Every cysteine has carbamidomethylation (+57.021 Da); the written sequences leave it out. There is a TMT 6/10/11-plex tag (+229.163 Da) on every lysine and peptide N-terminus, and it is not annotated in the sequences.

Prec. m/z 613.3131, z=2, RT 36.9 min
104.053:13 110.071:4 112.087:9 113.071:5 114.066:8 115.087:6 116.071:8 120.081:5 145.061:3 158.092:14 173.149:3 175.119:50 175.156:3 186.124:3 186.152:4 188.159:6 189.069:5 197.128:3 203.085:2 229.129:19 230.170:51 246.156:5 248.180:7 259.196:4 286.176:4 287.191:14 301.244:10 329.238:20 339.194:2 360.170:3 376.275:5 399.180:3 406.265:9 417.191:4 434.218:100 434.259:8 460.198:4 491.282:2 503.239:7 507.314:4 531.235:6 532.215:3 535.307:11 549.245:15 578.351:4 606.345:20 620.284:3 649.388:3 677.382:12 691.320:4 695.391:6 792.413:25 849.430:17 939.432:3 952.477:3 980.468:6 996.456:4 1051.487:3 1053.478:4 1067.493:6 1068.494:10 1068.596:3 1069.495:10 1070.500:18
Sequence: GFTAAN(+0.98)GMAR, 0.99
Calculated monoisotopic mass: 1224.6124 Da
Error: -0.6 ppm
Backbone bonds with an ion: 9 of 9
Neutral mass: 1224.612 Da
Order not shown by the fragments: none
Ion assignments:
434.218 → y4
230.170 → intact tag
175.119 → y1
792.413 → b6
606.345 → b4
229.129 → y2-NH3
849.430 → b7
549.245 → y5
158.092 → y1-NH3
287.191 → b1
104.053 → Imm-M
677.382 → b5
535.307 → b3
112.087 → Imm-R-NH3
406.265 → a2
434.259 → b2
980.468 → b8
120.081 → Imm-F
189.069 → int. GM
246.156 → y2
417.191 → y4-NH3
578.351 → a4
259.196 → a1
507.314 → a3
691.320 → y7
360.170 → y3-NH3
532.215 → y5-NH3
649.388 → a5
952.477 → a8
620.284 → y6
939.432 → y9
203.085 → int. MA

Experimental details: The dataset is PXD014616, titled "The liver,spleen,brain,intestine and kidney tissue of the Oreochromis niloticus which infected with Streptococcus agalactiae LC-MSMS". The origin of the sample is Oreochromis niloticus niloticus. Sample details: fraction: 10. Peptides were produced with trypsin as the protease. Tandem mass spectra were obtained on Q Exactive by means of HCD fragmentation.